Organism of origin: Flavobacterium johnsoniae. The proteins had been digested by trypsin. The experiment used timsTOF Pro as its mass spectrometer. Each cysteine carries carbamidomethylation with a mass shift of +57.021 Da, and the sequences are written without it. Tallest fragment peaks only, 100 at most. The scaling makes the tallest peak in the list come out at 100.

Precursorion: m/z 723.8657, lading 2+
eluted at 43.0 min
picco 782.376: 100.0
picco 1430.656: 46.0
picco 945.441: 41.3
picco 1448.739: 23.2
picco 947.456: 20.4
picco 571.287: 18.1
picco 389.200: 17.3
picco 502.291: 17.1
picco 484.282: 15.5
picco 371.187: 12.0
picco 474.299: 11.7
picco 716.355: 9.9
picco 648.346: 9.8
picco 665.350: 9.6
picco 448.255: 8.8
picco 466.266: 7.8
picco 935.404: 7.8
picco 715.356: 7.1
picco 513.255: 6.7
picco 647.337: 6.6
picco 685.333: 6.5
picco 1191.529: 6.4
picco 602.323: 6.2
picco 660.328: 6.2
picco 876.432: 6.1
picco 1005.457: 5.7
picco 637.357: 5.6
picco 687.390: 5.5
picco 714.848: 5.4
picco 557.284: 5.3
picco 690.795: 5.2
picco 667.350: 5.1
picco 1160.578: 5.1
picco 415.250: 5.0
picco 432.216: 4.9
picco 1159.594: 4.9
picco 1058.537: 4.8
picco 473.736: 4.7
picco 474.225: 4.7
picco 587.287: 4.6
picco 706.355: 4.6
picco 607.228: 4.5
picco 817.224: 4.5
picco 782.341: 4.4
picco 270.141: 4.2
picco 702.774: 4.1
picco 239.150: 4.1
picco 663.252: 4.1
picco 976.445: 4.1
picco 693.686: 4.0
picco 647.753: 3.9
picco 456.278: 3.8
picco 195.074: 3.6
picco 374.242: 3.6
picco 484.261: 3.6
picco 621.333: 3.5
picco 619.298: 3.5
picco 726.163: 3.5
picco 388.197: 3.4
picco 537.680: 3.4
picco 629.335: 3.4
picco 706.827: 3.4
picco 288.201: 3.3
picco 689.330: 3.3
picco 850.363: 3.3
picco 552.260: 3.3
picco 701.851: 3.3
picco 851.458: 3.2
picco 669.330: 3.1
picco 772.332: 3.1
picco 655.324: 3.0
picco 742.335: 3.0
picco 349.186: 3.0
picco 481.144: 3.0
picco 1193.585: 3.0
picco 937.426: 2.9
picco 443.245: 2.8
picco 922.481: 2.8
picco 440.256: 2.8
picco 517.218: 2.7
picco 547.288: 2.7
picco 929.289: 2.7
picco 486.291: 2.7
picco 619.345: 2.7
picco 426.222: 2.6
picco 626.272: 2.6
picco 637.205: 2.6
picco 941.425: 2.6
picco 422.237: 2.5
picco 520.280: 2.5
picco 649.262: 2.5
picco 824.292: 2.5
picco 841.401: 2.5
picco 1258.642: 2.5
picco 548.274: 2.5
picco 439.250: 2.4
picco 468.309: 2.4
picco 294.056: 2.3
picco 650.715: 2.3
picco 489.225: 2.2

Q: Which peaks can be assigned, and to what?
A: 474.225 y4; 571.287 y5; 685.333 y6; 782.376 y7; 945.441 y8; 1058.537 y9; 1159.594 y10; 1258.642 y11; 389.200 b4; 502.291 b5; 665.350 b6; 876.432 b8; 270.141 b3-H2O; 371.187 b4-H2O; 484.282 b5-H2O; 647.337 b6-H2O; 637.357 a6; 714.848 prec-H2O²⁺; 715.356 prec-NH3²⁺

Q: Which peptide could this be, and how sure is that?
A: STVTLYPNPSPDR
Estimated confidence: firm

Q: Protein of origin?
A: cellulase (SAMN05444388_101923, A0A1M5HMJ3), residues 391 to 403.

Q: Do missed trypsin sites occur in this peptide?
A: There are none.